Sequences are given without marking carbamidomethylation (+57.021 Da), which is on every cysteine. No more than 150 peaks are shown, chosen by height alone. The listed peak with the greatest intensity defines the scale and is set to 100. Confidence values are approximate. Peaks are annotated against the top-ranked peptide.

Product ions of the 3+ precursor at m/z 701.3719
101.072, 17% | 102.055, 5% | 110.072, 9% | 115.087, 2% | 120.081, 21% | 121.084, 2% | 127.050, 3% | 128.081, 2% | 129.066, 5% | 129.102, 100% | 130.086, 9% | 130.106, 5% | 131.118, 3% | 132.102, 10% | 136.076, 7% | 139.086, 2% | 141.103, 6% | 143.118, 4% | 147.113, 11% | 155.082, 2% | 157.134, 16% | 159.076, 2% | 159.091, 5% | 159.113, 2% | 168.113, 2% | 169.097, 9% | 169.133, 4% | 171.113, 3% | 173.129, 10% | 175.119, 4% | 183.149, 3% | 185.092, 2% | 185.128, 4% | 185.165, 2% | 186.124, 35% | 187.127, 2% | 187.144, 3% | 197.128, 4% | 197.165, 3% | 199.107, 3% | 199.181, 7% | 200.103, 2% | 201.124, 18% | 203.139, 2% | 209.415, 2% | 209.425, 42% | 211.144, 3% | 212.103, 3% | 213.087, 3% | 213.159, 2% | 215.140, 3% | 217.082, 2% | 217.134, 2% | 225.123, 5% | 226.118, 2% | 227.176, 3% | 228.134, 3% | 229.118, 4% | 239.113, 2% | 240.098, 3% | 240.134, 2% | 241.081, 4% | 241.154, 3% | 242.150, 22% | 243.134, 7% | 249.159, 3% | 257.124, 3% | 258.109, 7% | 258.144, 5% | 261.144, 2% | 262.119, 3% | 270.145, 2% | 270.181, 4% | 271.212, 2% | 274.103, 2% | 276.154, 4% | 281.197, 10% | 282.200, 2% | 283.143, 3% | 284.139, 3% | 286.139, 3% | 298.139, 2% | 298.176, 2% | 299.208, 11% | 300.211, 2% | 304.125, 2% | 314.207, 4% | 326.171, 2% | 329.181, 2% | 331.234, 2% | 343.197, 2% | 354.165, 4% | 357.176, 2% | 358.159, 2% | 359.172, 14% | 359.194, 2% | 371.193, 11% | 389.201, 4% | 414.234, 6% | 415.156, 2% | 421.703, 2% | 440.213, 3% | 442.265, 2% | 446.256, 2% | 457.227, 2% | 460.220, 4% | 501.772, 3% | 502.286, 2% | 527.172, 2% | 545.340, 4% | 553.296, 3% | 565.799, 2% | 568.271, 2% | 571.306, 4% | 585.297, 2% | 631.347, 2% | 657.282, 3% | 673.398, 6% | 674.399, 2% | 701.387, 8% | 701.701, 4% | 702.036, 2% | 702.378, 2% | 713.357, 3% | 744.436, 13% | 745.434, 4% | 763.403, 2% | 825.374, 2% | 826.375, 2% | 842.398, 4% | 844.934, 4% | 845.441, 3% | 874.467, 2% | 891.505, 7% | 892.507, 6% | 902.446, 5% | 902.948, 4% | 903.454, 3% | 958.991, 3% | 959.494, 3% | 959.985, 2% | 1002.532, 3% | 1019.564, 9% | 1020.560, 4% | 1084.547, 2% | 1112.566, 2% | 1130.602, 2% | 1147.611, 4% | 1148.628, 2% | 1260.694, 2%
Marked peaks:
ion	m/z
y(1) +K	147.113
y(2) +E	276.154
y(4) +RL	545.340
y(5) +Q	673.398
y(6) +A	744.436
y(7) +F	891.505
y(7)++	446.256
y(8) +Q	1019.564
y(9) +Q	1147.611
y(10) +L	1260.694
y(14)++	844.934
y(15)++ +D	902.446
y(16)++ +L	958.991
b(2) +GK	186.124
b(3) +L	299.208
b(4) +D	414.234
b(6) +GN	585.297
b(7) +Q	713.357
b(8) +E	842.398
b(8)++	421.703
y(1)-H2O	129.102
y(1)-NH3	130.086
y(2)-H2O	258.144
y(7)-NH3	874.467
y(8)-NH3	1002.532
y(8)-NH3++	501.772
y(9)-NH3	1130.602
y(9)-NH3++	565.799
b(2)-H2O	168.113
b(2)-NH3	169.097
b(3)-H2O	281.197
b(3)-H2O++	141.103
b(4)-NH3++	199.107
b(6)-NH3	568.271
b(8)-NH3	825.374
a(3)	271.212
internal-LDG	286.139
internal-QEL	371.193
internal-DGNQ	415.156
immonium Q	101.072
immonium E	102.055
immonium F	120.081
immonium F M+1	121.084
y(1)-H2O M+1	130.106
b(2) M+1	187.127
b(3)-H2O M+1	282.200
b(3) M+1	300.211
y(5) M+1	674.399
y(6) M+1	745.434
y(14)++ M+1	845.441
y(7) M+1	892.507
y(15)++ M+1	902.948
y(15)++ M+2	903.454
y(16)++ M+1	959.494
y(8) M+1	1020.560
Peptide call: GKLDGNQELQQFAQRLEK
Confidence in the match: 99%
Alternative assignments: none
Monoisotopic mass: 2101.0916 Da | Precursor mass error: +1.1 ppm | Cleavages seen: 14 of 17

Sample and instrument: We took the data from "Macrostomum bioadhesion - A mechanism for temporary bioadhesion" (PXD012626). Sample source (organism): Macrostomum lignano. The sample: strain: DV1. The peptides result from digestion with trypsin. Acquisition: HCD on Q Exactive.